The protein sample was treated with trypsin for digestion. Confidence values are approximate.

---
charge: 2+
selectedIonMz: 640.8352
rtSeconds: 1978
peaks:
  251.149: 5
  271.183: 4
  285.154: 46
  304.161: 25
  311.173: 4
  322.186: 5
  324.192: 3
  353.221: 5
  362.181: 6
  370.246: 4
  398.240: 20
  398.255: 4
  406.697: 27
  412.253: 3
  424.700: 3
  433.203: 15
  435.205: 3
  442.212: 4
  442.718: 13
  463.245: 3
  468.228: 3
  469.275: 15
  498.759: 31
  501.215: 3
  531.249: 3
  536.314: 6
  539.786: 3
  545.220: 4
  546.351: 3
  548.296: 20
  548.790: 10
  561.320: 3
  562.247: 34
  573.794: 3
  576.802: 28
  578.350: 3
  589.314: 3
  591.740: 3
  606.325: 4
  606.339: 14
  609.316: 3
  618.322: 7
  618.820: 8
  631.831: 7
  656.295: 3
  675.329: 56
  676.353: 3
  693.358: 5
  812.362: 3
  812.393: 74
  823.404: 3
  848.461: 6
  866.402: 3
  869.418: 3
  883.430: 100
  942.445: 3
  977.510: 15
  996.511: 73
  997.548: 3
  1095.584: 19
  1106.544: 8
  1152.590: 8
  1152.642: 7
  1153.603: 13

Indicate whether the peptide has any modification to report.
Yes: carbamidomethylation on the N-terminus.

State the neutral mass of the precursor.
Subtract 1.00728 from the m/z and multiply the result by 2: 1279.656 Da.

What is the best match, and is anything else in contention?
1. (cam)-AGVLAHLEEER: 90%

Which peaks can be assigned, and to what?
y7 (883.430); y6 (812.393); y8 (996.511); y5 (675.329); b3 (285.154); y4 (562.247); y8^2 (498.759); y10^2 (576.802); y6^2 (406.697); y2 (304.161); b4 (398.240); y9^2 (548.296); y9 (1095.584); b5 (469.275); y3 (433.203); b9 (977.510); b6 (606.339); y10 (1152.590); b10 (1106.544); parent-H2O^2 (631.831); b8 (848.461); int(LAH) (322.186); int(HL) (251.149); a4 (370.246); y7^2 (442.212); y4-NH3 (545.220); y7-NH3 (866.402); int(LEEE) (501.215)

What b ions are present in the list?
b3, b4, b5, b6, b8, b9 and b10.

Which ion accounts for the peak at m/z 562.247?
The ion observed at m/z 562.247 is y4. It represents the last 4 residues (EEER), charge 1+.